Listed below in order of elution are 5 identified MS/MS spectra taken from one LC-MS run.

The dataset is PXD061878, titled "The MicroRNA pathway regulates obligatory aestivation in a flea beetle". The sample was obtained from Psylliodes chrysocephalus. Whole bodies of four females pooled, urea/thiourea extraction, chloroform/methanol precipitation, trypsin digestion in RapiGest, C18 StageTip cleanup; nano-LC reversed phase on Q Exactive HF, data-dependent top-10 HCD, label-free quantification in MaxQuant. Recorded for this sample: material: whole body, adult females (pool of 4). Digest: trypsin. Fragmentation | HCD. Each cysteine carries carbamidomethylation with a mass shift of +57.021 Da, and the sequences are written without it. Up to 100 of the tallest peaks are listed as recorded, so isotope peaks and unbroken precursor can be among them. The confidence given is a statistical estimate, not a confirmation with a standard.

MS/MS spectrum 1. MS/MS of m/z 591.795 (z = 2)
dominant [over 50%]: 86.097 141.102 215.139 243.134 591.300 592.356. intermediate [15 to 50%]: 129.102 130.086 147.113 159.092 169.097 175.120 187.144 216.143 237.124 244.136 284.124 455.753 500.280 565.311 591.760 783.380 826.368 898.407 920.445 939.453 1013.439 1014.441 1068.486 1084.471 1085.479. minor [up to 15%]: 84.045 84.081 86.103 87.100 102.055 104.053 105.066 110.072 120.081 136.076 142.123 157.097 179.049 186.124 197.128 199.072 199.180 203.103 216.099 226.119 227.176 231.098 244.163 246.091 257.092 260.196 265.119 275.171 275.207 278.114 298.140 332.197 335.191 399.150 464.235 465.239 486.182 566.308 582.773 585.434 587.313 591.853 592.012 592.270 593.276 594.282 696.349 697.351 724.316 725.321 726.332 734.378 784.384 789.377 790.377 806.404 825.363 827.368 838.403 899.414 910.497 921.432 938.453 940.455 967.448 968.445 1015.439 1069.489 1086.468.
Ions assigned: 84.045: immonium E-H2O | 84.081: immonium K-NH3 | 86.097: immonium L/I | 87.100: immonium L/I 13C | 102.055: immonium E | 104.053: immonium M | 129.102: y1-H2O | 130.086: y1-NH3 | 147.113: y1 | 215.139: a2 | 216.143: a2 13C | 243.134: b2 | 244.136: b2 13C | 335.191: y3 | 464.235: y4 | 465.239: y4 13C | 724.316: y6 | 725.321: y6 13C | 825.363: y7 | 826.368: y7 13C | 827.368: y7 13C2 | 920.445: y8-H2O | 921.432: y8-NH3 | 938.453: y8 | 939.453: y8 13C | 940.455: y8 13C2
Peptide: LELTMEESTK selected as M+2
Estimated probability: 99%
Other possibilities: none
Matched intensity: 38%; From protein: Ig-like domain-containing protein (PSYICH_LOCUS13317, A0A9P0D3B4); Species: Psylliodes chrysocephalus; Measured neutral mass: 1181.575 Da (M+2 peak)

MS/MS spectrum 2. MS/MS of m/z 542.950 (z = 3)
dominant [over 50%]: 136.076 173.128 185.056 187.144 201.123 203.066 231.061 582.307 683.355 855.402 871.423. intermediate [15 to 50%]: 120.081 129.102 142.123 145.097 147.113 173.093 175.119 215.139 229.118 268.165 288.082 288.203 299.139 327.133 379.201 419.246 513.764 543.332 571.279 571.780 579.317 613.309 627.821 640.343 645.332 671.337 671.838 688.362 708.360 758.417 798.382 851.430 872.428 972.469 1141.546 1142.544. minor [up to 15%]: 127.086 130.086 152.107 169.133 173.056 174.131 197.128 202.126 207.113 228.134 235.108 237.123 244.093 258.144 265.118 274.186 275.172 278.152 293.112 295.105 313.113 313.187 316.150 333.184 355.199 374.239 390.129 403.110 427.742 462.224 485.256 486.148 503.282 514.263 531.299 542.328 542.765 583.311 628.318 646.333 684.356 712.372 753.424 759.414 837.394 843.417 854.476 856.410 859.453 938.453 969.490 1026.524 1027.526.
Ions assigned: 129.102: y1-H2O | 130.086: y1-NH3 | 145.097: a2 | 147.113: y1 | 173.093: b2 | 258.144: y2-NH3 | 268.165: b3-H2O | 275.172: y2 | 355.199: b4-H2O | 374.239: y3 | 427.742: y7^2+ | 485.256: y8^2+ | 503.282: y4 | 513.764: y9^2+ | 514.263: y9^2+ 13C | 571.279: y10^2+ | 571.780: y10^2+ 13C | 627.821: y11^2+ | 628.318: y11^2+ 13C | 640.343: y5 | 671.337: y12^2+ | 671.838: y12^2+ 13C | 753.424: y6 | 854.476: y7 | 969.490: y8 | 1026.524: y9 | 1027.526: y9 13C | 1141.546: y10 | 1142.544: y10 13C
Peptide: ATISIDGN[Deamidated]TLHEVQK
Estimated probability: 99%
Other possibilities: none
Matched intensity: 22%; From protein: Fatty acid-binding protein, muscle (PSYICH_LOCUS9855, A0A9P0D148); Species: Psylliodes chrysocephalus; Measured neutral mass: 1625.828 Da

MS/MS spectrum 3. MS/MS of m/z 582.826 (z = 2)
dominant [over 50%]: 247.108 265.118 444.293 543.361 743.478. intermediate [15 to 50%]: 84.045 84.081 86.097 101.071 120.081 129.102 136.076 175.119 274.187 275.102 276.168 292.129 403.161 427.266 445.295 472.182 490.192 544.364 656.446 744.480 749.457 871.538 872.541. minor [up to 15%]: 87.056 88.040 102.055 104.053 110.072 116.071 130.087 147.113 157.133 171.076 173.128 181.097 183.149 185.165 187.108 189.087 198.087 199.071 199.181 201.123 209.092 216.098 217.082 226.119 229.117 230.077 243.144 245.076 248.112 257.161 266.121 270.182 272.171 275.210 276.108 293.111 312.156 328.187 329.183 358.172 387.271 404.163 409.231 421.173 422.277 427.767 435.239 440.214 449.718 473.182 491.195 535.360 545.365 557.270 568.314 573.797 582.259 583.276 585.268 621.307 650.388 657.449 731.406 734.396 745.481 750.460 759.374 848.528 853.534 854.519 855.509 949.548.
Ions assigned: 84.045: immonium E-H2O | 86.097: immonium L/I | 101.071: immonium Q | 102.055: a1 | 136.076: immonium Y | 173.128: int(SI-CO) | 175.119: y1 | 198.087: int(QS-H2O) | 201.123: int(SI) | 216.098: int(QS) | 257.161: y2-NH3 | 265.118: a2 | 266.121: a2 13C | 270.182: int(IVG) | 274.187: y2 | 275.102: b2-H2O | 276.108: b2-H2O 13C | 292.129: int(YQ) | 293.111: b2 | 329.183: int(QSI) | 387.271: y3 | 403.161: b3-H2O | 404.163: b3-H2O 13C | 421.173: b3 | 427.266: y4-NH3 | 444.293: y4 | 445.295: y4 13C | 490.192: b4-H2O | 491.195: b4-H2O 13C | 543.361: y5 | 544.364: y5 13C | 545.365: y5 13C2 | 656.446: y6 | 657.449: y6 13C | 743.478: y7 | 744.480: y7 13C | 745.481: y7 13C2 | 759.374: b7-H2O | 871.538: y8 | 872.541: y8 13C
Peptide: EYQSIVGLVR selected as M+1
Estimated probability: 99%
Other possibilities: none
Matched intensity: 65%; From protein: Alpha-actinin, sarcomeric (PSYICH_LOCUS5733, A0A9P0CRR4); Species: Psylliodes chrysocephalus; Measured neutral mass: 1163.637 Da (M+1 peak)

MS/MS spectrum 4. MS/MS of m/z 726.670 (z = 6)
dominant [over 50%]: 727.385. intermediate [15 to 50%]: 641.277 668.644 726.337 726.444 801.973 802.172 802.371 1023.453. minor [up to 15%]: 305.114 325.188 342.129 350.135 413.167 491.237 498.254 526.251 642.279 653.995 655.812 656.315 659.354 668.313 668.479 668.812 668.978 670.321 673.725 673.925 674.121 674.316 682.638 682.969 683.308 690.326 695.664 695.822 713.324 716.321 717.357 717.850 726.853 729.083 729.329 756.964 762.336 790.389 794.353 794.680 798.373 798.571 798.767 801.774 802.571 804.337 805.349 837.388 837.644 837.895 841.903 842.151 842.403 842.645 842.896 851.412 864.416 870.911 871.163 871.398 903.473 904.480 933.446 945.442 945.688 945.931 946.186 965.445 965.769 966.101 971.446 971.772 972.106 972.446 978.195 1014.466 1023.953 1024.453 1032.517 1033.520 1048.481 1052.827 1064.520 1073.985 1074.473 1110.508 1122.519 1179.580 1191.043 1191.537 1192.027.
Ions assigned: 350.135: b3 | 491.237: y4 | 655.812: y11^2+ | 656.315: y11^2+ 13C | 668.313: y34^6+ | 668.479: y34^6+ 13C | 668.644: y34^6+ 13C2 | 668.812: y34^6+ 13C3 | 682.638: y17^3+ | 682.969: y17^3+ 13C | 683.308: y17^3+ 13C2 | 690.326: y6 | 713.324: y12^2+ | 716.321: y18^3+ | 794.353: y20^3+ | 805.349: y7 | 933.446: y8 | 971.446: y24^3+ | 971.772: y24^3+ 13C | 972.106: y24^3+ 13C2 | 972.446: y24^3+ 13C3 | 1014.466: y17-H2O^2+ | 1023.453: y17^2+ | 1023.953: y17^2+ 13C | 1024.453: y17^2+ 13C2 | 1048.481: y9 | 1073.985: y18^2+ | 1191.043: y20^2+ | 1191.537: y20^2+ 13C
Peptide: DAYPEDAIDPINKPTFWPHTPEEQHDYVDKDAQPTHH selected as M+1
Estimated probability: 85%
Other possibilities: none
Matched intensity: 27%; From protein: ATP synthase subunit d, mitochondrial (PSYICH_LOCUS6147, A0A9P0CL57); Species: Psylliodes chrysocephalus; Measured neutral mass: 4353.976 Da (M+1 peak)

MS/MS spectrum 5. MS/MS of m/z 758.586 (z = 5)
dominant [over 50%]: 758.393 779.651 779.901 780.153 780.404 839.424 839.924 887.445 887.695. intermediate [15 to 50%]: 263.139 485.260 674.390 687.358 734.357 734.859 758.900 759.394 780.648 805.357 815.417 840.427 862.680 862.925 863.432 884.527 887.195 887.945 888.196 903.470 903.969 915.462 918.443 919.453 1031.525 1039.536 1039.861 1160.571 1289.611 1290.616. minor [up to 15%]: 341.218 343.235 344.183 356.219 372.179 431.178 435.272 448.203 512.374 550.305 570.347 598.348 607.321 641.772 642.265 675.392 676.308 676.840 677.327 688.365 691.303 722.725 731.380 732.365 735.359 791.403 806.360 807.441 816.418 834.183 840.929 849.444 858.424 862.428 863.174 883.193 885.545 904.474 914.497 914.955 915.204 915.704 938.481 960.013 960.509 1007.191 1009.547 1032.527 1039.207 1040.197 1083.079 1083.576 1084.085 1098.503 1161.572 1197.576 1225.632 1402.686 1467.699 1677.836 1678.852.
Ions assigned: 341.218: b3 | 344.183: y5^2+ | 431.178: int(VDTD) | 435.272: y3 | 550.305: y4 | 676.840: y11^2+ | 687.358: y5 | 688.365: y5 13C | 734.357: y12^2+ | 734.859: y12^2+ 13C | 735.359: y12^2+ 13C2 | 815.417: y6 | 816.418: y6 13C | 839.424: y14^2+ | 839.924: y14^2+ 13C | 840.427: y14^2+ 13C2 | 840.929: y14^2+ 13C3 | 903.470: y15^2+ | 903.969: y15^2+ 13C | 904.474: y15^2+ 13C2 | 914.497: y7 | 960.013: y16^2+ | 960.509: y16^2+ 13C | 1009.547: y17^2+ | 1039.207: y26^3+ | 1039.536: y26^3+ 13C | 1083.079: y18^2+ | 1083.576: y18^2+ 13C | 1084.085: y18^2+ 13C2 | 1467.699: y12 | 1677.836: y14 | 1678.852: y14 13C
Peptide: LQVDTDPPHDYNQVFVLKPLN[Deamidated]GSFFVQHDIFR selected as M+2
Estimated probability: 90%
Other possibilities: none
Matched intensity: 29%; From protein: NTF2-related export protein (PSYICH_LOCUS1654, A0A9P0CFF6); Species: Psylliodes chrysocephalus; Measured neutral mass: 3787.894 Da (M+2 peak)